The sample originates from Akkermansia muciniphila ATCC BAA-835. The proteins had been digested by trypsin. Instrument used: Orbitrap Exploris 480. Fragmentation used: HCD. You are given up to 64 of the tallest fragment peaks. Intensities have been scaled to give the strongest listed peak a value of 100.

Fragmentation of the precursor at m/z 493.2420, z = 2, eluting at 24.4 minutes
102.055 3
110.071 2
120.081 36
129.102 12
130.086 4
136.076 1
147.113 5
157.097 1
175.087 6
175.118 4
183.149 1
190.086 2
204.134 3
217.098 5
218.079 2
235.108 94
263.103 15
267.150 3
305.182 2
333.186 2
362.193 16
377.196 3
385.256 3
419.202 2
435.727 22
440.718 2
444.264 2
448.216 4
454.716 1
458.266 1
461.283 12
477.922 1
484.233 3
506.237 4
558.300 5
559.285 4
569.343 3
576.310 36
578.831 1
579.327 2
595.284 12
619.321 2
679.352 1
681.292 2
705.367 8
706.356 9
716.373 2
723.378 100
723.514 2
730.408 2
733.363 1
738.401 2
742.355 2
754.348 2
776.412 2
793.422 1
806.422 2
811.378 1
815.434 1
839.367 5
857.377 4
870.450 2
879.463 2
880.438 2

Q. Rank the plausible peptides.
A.
1. DFFDRTGK, near certain

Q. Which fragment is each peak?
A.
* 120.081 = F immonium
* 129.102 = y1-H2O
* 130.086 = y1-NH3
* 147.113 = y1
* 204.134 = y2
* 235.108 = a2
* 263.103 = b2
* 305.182 = y3
* 362.193 = y6(2+)
* 419.202 = int FDR
* 435.727 = y7(2+)
* 461.283 = y4
* 484.233 = prec-H2O(2+)
* 558.300 = y5-H2O
* 559.285 = y5-NH3
* 576.310 = y5
* 705.367 = y6-H2O
* 706.356 = y6-NH3
* 723.378 = y6
* 811.378 = a7
* 839.367 = b7
* 870.450 = y7

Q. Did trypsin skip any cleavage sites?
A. 1 in total, after R5.

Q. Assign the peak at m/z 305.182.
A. That's y3 at m/z 305.182, in other words the last 3 residues (TGK), charge 1+.

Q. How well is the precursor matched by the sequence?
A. Calculated m/z 493.2405 implies an error of +3.0 ppm.

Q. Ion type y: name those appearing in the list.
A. y1, y2, y3, y4, y5, y6 and y7.